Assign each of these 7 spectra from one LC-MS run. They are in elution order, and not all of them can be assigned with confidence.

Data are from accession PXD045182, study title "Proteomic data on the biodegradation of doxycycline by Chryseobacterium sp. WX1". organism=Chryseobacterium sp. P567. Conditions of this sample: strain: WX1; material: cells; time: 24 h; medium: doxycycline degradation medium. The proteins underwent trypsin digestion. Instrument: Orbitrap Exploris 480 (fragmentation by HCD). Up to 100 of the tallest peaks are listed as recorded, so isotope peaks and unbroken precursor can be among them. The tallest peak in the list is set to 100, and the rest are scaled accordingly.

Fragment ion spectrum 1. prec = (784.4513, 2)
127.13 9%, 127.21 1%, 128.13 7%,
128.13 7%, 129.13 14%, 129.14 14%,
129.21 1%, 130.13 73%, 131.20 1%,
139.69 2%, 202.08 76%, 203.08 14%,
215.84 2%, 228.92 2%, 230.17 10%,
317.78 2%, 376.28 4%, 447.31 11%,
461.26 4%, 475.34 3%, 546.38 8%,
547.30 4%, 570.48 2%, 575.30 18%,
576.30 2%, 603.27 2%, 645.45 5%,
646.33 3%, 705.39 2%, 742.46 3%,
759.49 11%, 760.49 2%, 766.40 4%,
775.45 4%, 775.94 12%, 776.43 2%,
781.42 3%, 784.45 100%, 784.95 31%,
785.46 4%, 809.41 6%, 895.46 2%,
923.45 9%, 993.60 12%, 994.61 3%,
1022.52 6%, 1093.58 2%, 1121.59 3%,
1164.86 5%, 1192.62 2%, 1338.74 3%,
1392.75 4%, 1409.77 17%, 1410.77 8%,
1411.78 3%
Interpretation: (+229.16)-GSSNPHNVVK(+229.16)A (confidence 99%)
Precursor error: -0.2 ppm
Ion assignments:
ion	m/z
prec++	784.45
reporter	130.13
prec++ isotope	784.95
b4	575.30
reporter	129.14
reporter	129.13
prec-NH3++	775.94
y7	993.60
y2	447.31
y5	759.49
cleaved tag	230.17
b7	923.45
reporter	127.13
y3	546.38
reporter	128.13
reporter	128.13
b6	809.41
b8	1022.52
y4	645.45
prec++ 2nd isotope	785.46
a4	547.30
prec-H2O++	775.45
b3	461.26
b9	1121.59
y7 isotope	994.61
a6	781.42
y5-NH3	742.46
a7	895.46
prec-NH3++ isotope	776.43
b4 isotope	576.30

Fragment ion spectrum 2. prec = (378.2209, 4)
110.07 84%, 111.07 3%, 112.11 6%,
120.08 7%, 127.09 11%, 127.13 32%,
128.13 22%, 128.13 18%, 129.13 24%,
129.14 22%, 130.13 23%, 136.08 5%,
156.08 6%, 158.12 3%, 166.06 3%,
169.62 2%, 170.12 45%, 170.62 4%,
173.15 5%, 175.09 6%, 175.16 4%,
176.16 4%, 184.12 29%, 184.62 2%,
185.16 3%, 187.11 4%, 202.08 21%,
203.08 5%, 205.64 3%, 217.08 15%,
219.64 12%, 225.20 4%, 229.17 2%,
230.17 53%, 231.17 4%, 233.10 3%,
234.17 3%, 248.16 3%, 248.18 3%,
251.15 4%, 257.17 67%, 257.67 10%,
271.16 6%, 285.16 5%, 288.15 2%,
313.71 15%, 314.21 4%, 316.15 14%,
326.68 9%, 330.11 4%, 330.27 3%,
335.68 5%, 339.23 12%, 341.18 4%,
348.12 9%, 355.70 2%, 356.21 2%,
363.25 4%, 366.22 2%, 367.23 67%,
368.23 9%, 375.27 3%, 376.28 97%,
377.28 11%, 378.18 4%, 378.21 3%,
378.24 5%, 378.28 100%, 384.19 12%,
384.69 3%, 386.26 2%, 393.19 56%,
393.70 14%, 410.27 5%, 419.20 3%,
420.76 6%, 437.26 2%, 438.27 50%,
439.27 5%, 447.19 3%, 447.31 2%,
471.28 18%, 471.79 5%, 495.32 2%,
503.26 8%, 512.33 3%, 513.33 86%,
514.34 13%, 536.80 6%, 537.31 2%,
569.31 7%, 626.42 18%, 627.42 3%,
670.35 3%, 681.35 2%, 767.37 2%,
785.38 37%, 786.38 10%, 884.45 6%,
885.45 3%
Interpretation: (+229.16)-HAMTDVIHK(+229.16) (confidence 99%)
Precursor error: +0.4 ppm
Ion assignments:
ion	m/z
y1	376.28
y2	513.33
Imm-H	110.07
b1	367.23
y2++	257.17
b5++	393.19
cleaved tag	230.17
b2	438.27
b5	785.38
reporter	127.13
b1++	184.12
reporter	129.13
reporter	130.13
reporter	129.14
reporter	128.13
y6++	471.28
reporter	128.13
y3	626.42
int(TD)	217.08
y3++	313.71
int(TDV)	316.15
b5++ isotope	393.70
y2 isotope	514.34
a1	339.23
b5-H2O++	384.19
b2++	219.64
y1 isotope	377.28
y2++ isotope	257.67
b5 isotope	786.38
b4-H2O++	326.68
int(MTD)	348.12
b1 isotope	368.23
b3	569.31
y7++	536.80
b6	884.45
int(AM-CO)	175.09
y5++	420.76
b3++	285.16
y6++ isotope	471.79
b2 isotope	439.27
int(AM)	203.08
a2	410.27
b4++	335.68
int(IH)	251.15
int(MTD-H2O)	330.11
y4++	363.25
y3++ isotope	314.21
cleaved tag isotope	231.17
b5-H2O++ isotope	384.69
Imm-H isotope	111.07
b6 isotope	885.45
int(MTDV)	447.19
y3 isotope	627.42
int(MT)	233.10
b4	670.35
y7++ isotope	537.31
b5-H2O	767.37
y2-H2O	495.32
b1++ isotope	184.62

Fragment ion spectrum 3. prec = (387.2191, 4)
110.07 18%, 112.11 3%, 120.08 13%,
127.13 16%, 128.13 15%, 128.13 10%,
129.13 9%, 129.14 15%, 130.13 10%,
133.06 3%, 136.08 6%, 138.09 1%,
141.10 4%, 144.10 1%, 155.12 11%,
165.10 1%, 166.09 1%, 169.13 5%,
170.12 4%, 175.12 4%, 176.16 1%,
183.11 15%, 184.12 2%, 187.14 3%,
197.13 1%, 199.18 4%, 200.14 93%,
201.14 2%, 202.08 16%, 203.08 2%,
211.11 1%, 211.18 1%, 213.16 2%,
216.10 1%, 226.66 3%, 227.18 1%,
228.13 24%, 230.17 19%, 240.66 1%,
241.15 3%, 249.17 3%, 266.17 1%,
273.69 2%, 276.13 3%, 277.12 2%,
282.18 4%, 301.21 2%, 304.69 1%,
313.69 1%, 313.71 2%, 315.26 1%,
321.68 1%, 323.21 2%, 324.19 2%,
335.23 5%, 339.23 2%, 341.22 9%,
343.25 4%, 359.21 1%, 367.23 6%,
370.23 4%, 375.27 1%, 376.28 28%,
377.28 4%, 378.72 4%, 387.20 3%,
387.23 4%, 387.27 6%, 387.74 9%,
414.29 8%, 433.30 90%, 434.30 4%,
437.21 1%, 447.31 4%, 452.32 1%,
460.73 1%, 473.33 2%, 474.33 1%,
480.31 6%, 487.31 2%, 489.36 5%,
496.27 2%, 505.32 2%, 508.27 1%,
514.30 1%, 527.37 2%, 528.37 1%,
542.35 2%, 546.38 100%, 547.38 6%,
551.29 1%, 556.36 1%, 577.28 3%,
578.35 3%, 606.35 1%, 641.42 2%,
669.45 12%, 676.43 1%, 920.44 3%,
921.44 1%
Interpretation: (+229.16)-HFQYDHIK(+229.16) (confidence 75%)
Ion assignments:
ion	m/z
y1	376.28
cleaved tag	230.17
Imm-H	110.07
reporter	127.13
reporter	128.13
reporter	129.14
Imm-F	120.08
reporter	130.13
reporter	128.13
reporter	129.13
b1	367.23
Imm-Y	136.08
y2	489.36
y1 isotope	377.28
b7-NH3++	577.28
b5	920.44
a1	339.23
y3++	313.71
b2	514.30
y6-NH3++	508.27
b5++	460.73
b3++	321.68
b5 isotope	921.44

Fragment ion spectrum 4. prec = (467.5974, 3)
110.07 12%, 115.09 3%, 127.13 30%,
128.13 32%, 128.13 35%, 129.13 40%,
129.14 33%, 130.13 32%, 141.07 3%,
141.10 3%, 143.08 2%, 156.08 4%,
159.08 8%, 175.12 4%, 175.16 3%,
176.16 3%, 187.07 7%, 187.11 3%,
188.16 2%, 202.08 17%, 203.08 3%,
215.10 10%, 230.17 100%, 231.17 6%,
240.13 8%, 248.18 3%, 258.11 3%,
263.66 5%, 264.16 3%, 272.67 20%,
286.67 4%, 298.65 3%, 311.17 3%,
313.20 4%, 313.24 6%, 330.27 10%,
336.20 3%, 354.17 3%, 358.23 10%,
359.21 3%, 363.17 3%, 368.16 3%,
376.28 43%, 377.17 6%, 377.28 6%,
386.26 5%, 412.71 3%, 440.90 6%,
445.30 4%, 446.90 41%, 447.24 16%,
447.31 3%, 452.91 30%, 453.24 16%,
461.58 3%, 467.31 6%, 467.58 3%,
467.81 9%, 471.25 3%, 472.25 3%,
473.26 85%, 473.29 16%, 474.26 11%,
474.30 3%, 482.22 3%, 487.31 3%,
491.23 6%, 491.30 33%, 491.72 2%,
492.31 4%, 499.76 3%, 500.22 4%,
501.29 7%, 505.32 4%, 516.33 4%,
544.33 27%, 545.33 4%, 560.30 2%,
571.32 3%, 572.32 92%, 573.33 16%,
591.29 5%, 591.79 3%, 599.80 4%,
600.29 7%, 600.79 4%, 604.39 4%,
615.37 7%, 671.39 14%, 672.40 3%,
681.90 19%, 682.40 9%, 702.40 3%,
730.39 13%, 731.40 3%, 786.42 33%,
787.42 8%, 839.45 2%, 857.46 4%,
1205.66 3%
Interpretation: (+229.16)-QDVVDAAD(-18.01)K(+229.16) (confidence 90%)
Precursor error: -0.7 ppm
Ion assignments:
ion	m/z
cleaved tag	230.17
b3	572.32
b2	473.26
y1	376.28
reporter	129.13
reporter	128.13
reporter	129.14
b5	786.42
reporter	130.13
reporter	128.13
reporter	127.13
y3	544.33
y3++	272.67
b3 isotope	573.33
y2	473.29
b4	671.39
y5	730.39
b2 isotope	474.26
b1	358.23
int(DV)	215.10
int(DA-CO)	159.08
b5 isotope	787.42
int(DA)	187.07
y4	615.37
y1 isotope	377.28
cleaved tag isotope	231.17
y3-H2O++	263.66
b6	857.46
y3 isotope	545.33
int(AA-CO)	115.09
int(DAA)	258.11
y2 isotope	474.30
y5 isotope	731.40
b4 isotope	672.40
int(DV-CO)	187.11
y3-NH3++	264.16
int(AA)	143.08
b6-H2O	839.45

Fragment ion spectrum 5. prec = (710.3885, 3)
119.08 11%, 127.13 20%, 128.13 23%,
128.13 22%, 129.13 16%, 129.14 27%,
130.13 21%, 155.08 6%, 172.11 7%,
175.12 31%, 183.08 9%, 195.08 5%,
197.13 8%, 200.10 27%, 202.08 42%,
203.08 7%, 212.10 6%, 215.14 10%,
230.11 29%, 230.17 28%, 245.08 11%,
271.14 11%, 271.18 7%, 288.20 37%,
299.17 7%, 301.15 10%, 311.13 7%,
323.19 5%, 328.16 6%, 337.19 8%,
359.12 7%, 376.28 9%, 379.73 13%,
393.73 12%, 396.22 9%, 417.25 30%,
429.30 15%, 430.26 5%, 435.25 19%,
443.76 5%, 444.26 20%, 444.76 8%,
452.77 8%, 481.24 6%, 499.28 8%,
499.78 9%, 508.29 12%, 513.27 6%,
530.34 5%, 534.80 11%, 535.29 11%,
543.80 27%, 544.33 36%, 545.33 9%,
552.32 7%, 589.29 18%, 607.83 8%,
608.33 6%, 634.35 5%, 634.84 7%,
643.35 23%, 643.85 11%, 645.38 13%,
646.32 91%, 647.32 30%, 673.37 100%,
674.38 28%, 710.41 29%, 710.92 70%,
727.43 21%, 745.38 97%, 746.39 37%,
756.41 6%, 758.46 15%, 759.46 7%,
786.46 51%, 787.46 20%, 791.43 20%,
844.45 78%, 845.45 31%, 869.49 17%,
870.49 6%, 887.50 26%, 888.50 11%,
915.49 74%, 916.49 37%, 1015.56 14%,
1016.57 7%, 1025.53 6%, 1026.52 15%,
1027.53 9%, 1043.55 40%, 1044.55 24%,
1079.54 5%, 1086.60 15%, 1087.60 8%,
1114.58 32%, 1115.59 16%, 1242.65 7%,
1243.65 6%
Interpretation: K(+229.16)ADEITQAQAVVGGDEIR (confidence 90%)
Precursor error: +5.1 ppm
Ion assignments:
ion	m/z
b4	673.37
y7	745.38
y6	646.32
y8	844.45
y9	915.49
b5	786.46
y10	1043.55
y7 isotope	746.39
y9 isotope	916.49
y2	288.20
b3	544.33
y11	1114.58
y8 isotope	845.45
y1	175.12
y3	417.25
y6 isotope	647.32
int(TQ)	230.11
cleaved tag	230.17
b4 isotope	674.38
int(QA)	200.10
reporter	129.14
b8++	543.80
b6	887.50
y10 isotope	1044.55
b10++	643.35
reporter	128.13
reporter	128.13
reporter	130.13
reporter	127.13
b5 isotope	787.46
b6++	444.26
b6-H2O++	435.25
y5	589.29
b6-H2O	869.49
y11 isotope	1115.59
reporter	129.13
a5	758.46
b8	1086.60
y10-NH3	1026.52
b2	429.30
b7	1015.56
a4	645.38
b7++	508.29
b5++	393.73
b8-H2O++	534.80
b8-NH3++	535.29
int(DE)	245.08
b6 isotope	888.50
int(AQA)	271.14
b10++ isotope	643.85
int(IT)	215.14
int(TQA)	301.15
y10-NH3 isotope	1027.53
b3 isotope	545.33
int(IT-H2O)	197.13
b9++	607.83
b7-H2O++	499.28
b8 isotope	1087.60
b4++	337.19
b6++ isotope	444.76
y12	1242.65
a5 isotope	759.46
b7 isotope	1016.57
int(QA-CO)	172.11
int(GGDE)	359.12
int(QAV)	299.17
y2-NH3	271.18
b10-NH3++	634.84
int(TQ-H2O)	212.10
b6-H2O isotope	870.49
y12 isotope	1243.65
y10-H2O++	513.27
b9++ isotope	608.33
y10-H2O	1025.53
int(QAQ)	328.16
b10-H2O++	634.35

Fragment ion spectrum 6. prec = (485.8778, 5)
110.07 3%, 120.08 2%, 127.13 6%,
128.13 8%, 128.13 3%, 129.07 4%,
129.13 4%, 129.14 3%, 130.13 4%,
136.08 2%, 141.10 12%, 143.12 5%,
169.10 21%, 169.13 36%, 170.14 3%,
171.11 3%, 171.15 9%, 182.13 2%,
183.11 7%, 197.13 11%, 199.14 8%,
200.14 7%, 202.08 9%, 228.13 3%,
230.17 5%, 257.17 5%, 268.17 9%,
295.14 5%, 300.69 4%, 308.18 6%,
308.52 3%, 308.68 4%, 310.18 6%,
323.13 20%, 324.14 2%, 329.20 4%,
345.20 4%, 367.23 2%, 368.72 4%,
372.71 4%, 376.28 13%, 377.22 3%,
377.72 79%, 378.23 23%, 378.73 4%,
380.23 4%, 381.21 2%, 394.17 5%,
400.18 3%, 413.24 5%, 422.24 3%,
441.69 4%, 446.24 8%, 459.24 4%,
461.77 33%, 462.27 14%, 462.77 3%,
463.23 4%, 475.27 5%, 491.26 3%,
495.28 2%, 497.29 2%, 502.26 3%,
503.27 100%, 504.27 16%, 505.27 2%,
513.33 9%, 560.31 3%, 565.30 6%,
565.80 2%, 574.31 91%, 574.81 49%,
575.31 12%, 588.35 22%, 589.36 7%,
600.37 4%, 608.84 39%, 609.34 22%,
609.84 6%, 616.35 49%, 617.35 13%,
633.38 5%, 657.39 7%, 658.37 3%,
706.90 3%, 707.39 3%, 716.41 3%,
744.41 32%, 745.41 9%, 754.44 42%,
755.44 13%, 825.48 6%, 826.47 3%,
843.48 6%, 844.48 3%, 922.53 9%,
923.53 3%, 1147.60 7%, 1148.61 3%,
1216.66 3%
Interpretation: (+229.16)-DTGIQVVAPVPS(-18.01)GAPAPGSHK(+229.16) (confidence 85%)
Precursor error: -0.2 ppm
Ion assignments:
ion	m/z
b3	503.27
y5++	377.72
b4	616.35
y5	754.44
y11++	608.84
int(PV-CO)	169.13
y7++	461.77
b5	744.41
y5++ isotope	378.23
a4	588.35
y11++ isotope	609.34
int(AP)	169.10
b3 isotope	504.27
y7++ isotope	462.27
y1	376.28
y5 isotope	755.44
b4 isotope	617.35
int(AP-CO)	141.10
int(PV)	197.13
int(VAP)	268.17
y2	513.33
y7	922.53
int(VV-CO)	171.15
b5 isotope	745.41
reporter	128.13
int(VV)	199.14
b2	446.24
int(QV-CO)	200.14
a4 isotope	589.36
y4	657.39
reporter	127.13
y7+++	308.18
y11++ 2nd isotope	609.84
y6	825.48
b6	843.48
int(PS(-18.01)GA)	295.14
cleaved tag	230.17
y2++	257.17
int(GI-CO)	143.12
a3	475.27
y6++	413.24
y5-H2O++	368.72
y5++ 2nd isotope	378.73
reporter	130.13
int(PS(-18.01)GAPA)	463.23
y3	600.37
y4++	329.20
reporter	129.13
int(GA)	129.07
y3++	300.69
b1	345.20
y12++	658.37
int(PV-CO) isotope	170.14
y7 isotope	923.53
int(QV)	228.13
int(GI)	171.11
a5	716.41
reporter	129.14
y13++ isotope	707.39
y10++	560.31
reporter	128.13
y7+++ isotope	308.52
y13++	706.90
y11	1216.66
Imm-H	110.07
int(PVPS(-18.01)GA)	491.26
y6 isotope	826.47
b6 isotope	844.48
y7++ 2nd isotope	462.77
int(VVAP)	367.23
b3 2nd isotope	505.27
y14+++	495.28
y8++	497.29

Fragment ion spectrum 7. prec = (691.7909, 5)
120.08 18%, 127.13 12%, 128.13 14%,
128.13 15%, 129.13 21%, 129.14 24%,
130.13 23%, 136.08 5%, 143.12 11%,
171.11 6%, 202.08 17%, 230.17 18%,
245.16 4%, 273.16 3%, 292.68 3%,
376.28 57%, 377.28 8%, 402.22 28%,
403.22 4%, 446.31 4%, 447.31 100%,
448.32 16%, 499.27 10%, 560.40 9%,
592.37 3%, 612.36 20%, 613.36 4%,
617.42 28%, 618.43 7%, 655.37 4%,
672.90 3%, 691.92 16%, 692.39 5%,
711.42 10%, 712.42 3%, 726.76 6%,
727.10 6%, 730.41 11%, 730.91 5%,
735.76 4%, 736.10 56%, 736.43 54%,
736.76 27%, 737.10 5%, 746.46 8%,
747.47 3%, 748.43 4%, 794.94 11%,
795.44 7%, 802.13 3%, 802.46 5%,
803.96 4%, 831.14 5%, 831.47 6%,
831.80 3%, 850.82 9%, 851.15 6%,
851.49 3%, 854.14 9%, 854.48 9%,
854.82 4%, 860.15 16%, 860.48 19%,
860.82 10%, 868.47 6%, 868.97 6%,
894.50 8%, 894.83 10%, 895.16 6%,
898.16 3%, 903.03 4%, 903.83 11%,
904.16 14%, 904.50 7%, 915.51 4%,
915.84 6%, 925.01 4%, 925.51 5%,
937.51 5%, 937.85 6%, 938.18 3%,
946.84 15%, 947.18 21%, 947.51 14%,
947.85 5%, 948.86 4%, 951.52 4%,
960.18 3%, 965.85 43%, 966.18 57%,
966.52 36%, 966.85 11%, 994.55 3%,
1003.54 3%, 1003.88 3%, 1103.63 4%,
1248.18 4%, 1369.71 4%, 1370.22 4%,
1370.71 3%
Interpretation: no confident match